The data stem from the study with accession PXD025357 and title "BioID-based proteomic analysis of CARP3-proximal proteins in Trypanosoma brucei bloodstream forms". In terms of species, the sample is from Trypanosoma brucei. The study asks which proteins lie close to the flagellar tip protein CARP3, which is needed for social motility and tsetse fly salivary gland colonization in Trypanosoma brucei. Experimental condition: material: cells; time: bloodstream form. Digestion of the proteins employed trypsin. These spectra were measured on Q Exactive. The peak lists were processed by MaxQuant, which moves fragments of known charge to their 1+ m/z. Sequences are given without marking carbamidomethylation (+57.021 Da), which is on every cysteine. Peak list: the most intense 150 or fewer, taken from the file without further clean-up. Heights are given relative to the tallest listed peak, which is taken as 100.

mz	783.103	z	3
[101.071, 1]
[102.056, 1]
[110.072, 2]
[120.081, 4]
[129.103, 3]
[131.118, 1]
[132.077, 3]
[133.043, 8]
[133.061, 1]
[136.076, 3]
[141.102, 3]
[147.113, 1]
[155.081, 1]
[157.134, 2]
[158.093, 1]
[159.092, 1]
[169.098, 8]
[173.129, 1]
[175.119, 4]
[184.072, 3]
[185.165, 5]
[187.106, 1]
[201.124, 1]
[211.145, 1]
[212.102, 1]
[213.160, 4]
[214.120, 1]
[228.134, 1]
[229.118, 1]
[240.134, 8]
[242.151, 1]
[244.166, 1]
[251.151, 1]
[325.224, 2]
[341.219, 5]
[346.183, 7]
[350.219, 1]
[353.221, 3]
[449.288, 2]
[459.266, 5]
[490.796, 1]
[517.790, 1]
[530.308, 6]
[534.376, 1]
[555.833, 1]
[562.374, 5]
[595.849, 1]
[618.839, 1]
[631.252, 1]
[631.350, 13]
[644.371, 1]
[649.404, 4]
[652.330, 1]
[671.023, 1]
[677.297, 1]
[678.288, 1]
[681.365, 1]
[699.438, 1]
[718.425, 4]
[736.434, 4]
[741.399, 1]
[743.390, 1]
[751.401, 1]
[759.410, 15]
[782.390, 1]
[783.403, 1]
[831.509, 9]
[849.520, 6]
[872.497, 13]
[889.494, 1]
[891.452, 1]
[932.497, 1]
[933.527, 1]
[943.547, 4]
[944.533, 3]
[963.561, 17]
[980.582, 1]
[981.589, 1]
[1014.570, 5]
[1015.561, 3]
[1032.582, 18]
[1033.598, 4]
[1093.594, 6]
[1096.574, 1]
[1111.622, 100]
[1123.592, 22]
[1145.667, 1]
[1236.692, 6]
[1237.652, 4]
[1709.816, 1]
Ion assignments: 175.12 [y1 +R]; 346.18 [y3 +GN]; 459.27 [y4 +L]; 530.31 [y5 +A]; 631.35 [y6 +T]; 759.41 [y7 +Q]; 872.50 [y8 +L]; 1014.57 [y10 +AA]; 1111.62 [y11 +P]; 213.16 [b2 +VI]; 449.29 [b4 +VH]; 562.37 [b5 +L]; 649.40 [b6 +S]; 736.43 [b7 +S]; 849.52 [b8 +I]; 963.56 [b9 +N]; 1123.59 [b10 +C]; 1236.69 [b11 +L]; 618.84 [b11 2+]; 158.09 [y1-NH3]; 741.40 [y7-H2O]; 718.43 [b7-H2O]; 831.51 [b8-H2O]; 185.17 [a2]; 534.38 [a5]; 141.10 [int PA-CO]; 169.10 [int PA]; 173.13 [int LS-CO]; 201.12 [int LS]; 211.15 [int LP]; 228.13 [int IN]; 240.13 [int PAA]; 242.15 [int LQ]; 251.15 [int HL]; 350.22 [int IVH]; 353.22 [int LPAA]; 101.07 [imm. Q]; 110.07 [imm. H]; 133.04 [imm. C(cam)]
Potential peptides:
#1 VIVHLSSINCLPAALQTALGNR (99%)
Mods: only the fixed ones | Calculated mass: 2346.2842 Da | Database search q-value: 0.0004 | Precursor neutral mass: 2346.287 Da | Residues the ladder does not order: V1-I2, V3-H4, G20-N21